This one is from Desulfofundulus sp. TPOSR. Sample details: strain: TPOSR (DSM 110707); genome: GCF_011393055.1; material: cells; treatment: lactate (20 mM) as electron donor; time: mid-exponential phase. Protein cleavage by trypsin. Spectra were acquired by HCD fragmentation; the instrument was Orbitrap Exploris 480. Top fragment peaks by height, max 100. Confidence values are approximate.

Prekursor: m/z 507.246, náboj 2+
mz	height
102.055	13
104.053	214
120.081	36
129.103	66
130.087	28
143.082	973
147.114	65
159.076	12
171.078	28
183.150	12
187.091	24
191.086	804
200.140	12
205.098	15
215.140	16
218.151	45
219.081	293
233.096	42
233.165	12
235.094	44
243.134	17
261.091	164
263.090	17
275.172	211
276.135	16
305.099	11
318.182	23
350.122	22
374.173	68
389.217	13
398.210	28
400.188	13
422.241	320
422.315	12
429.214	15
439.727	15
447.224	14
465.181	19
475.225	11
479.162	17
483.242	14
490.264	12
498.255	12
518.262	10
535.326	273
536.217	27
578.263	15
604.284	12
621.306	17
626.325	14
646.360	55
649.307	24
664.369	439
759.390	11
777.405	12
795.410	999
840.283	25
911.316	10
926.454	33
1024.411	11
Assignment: SMMEIFGAK
Match probability: 99%
Other candidates: nothing close
Modifications: none
Chemical formula: C44H72N10O13S2
Calculated monoisotopic mass: 1012.4722 Da
Bond coverage: 8 of 8
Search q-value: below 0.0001
Protein match: Tryptophan synthase beta chain (trpB, A0A1M6HEH4)
Order not shown by the fragments: none
Peak annotations: 147.114 = y1, 218.151 = y2, 275.172 = y3, 422.241 = y4, 535.326 = y5, 664.369 = y6, 795.410 = y7, 398.210 = y7(2+), 926.454 = y8, 219.081 = b2, 350.122 = b3, 479.162 = b4, 129.103 = y1-H2O, 130.087 = y1-NH3, 200.140 = y2-H2O, 646.360 = y6-H2O, 777.405 = y7-H2O, 191.086 = a2, 205.098 = int(FG), 215.140 = int(EI-CO), 233.096 = int(ME-CO), 235.094 = int(MM-CO), 243.134 = int(EI), 261.091 = int(ME), 263.090 = int(MM), 276.135 = int(FGA), 318.182 = int(IFG), 374.173 = int(MEI), 389.217 = int(IFGA), 447.224 = int(EIFG), 102.055 = imm(E), 104.053 = imm(M), 120.081 = imm(F)